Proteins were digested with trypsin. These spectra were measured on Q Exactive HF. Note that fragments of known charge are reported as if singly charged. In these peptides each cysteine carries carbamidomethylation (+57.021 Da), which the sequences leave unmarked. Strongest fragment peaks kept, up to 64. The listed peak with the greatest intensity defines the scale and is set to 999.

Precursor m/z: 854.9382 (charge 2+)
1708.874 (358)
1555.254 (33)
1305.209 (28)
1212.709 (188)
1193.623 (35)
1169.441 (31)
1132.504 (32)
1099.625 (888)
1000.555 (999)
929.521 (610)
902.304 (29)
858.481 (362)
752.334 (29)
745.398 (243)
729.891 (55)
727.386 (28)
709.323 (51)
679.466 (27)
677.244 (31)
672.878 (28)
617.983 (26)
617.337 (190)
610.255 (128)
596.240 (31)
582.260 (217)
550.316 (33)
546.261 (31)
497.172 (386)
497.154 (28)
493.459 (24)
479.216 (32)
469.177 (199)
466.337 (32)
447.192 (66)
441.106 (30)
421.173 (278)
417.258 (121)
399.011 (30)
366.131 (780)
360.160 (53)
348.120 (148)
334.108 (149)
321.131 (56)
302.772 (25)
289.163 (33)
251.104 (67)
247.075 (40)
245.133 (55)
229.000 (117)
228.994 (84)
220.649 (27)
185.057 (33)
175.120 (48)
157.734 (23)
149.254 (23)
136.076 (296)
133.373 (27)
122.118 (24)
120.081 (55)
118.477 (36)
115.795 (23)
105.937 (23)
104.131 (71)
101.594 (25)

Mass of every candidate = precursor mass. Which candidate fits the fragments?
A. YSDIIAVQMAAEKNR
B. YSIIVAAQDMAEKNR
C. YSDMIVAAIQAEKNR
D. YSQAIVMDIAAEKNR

C, i.e. YSDMIVAAIQAEKNR.

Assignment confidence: 99%
Assigned peaks:
1000.555,y9
1099.625,y10
366.131,b3
929.521,y8
497.172,b4
858.481,y7
1708.874,precursor
136.076,immonium Y
745.398,y6
582.260,a5
469.177,a4
617.337,y5
1212.709,y11
334.108,internal SDM
348.120,b3-H2O
610.255,b5
417.258,y3
251.104,b2
447.192,internal SDMI
245.133,internal MI
729.891,y13++
360.160,internal DMI
709.323,b6
175.120,y1
247.075,internal DM
289.163,y2
550.316,y10++
727.386,y6-H2O